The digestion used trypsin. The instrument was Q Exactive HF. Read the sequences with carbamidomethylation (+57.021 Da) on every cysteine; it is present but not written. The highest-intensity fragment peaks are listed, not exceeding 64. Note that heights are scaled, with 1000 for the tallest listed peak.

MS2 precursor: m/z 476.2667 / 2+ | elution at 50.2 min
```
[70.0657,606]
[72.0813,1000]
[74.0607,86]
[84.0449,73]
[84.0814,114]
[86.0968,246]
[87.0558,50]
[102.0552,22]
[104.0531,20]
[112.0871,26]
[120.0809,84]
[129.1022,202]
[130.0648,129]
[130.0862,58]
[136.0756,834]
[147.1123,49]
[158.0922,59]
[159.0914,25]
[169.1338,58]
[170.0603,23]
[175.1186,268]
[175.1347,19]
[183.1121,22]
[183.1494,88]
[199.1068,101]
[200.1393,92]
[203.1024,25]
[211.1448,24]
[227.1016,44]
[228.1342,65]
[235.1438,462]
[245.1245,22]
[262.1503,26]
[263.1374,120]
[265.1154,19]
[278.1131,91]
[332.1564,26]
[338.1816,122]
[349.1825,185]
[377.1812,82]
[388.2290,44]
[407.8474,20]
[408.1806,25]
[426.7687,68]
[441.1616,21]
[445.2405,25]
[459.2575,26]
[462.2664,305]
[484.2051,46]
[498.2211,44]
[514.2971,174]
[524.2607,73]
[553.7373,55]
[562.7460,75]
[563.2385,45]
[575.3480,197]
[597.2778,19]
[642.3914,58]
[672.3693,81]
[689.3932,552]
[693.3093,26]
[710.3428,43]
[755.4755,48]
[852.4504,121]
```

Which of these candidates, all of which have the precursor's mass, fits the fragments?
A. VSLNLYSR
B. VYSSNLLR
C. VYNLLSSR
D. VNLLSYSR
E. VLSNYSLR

C, which is VYNLLSSR. Tally of matched b and y ions: 3 for A, 4 for B, 9 for C, 3 for D and 2 for E.

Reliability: 99%
Annotation: {"72.0813": "immonium V", "86.0968": "immonium L/I", "87.0558": "immonium N", "112.0871": "immonium R-NH3", "136.0756": "immonium Y", "158.0922": "y1-NH3", "175.1186": "y1", "200.1393": "int. NL-CO", "228.1342": "int. NL", "235.1438": "a2", "262.1503": "y2", "263.1374": "b2", "278.1131": "int. YN", "332.1564": "y3-NH3", "349.1825": "y3", "377.1812": "b3", "445.2405": "y4-NH3", "462.2664": "y4", "575.3480": "y5", "672.3693": "b6-H2O", "689.3932": "y6", "852.4504": "y7"}